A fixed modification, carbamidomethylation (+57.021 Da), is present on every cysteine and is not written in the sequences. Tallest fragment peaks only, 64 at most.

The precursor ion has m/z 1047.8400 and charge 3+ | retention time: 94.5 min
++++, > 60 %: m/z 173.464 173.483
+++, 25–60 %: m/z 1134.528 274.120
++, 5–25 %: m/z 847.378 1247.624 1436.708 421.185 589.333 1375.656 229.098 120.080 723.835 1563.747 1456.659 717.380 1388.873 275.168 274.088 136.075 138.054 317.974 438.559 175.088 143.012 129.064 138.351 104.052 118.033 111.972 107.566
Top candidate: AAMFPETVMEGTSILSTQIDSSQQTNVQK
How sure: 90%
PTMs: none
Formula: C132H217N35O49S2
Monoisotopic mass: 3140.5006 Da
Share of listed intensity explained: 39%
Bond coverage: 10 of 28
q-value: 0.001
Residues whose order the peaks leave open: A1-M3, P5-V8, M9-L15, S16-T17, D20-Q23, T25-V27, Q28-K29
Fragment annotation:
- imm. M, 104.052
- imm. F, 120.080
- b3, 274.120
- y2, 275.168
- b4, 421.185
- y5, 589.333
- y6, 717.380
- b8, 847.378
- y10, 1134.528
- y11, 1247.624
- y12, 1375.656
- y14, 1563.747

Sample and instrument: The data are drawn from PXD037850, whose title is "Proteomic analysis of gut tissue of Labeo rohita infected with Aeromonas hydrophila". The sample analysed here came from Labeo rohita. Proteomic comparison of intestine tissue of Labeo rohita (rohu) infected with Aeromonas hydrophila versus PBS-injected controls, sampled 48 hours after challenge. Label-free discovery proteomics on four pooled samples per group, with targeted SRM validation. Experimental condition: material: intestine tissue; treatment: vehicle (PBS injection); time: 48 hours post infection. Peptides were produced with trypsin as the protease. Instrument and fragmentation method: Orbitrap Fusion, HCD.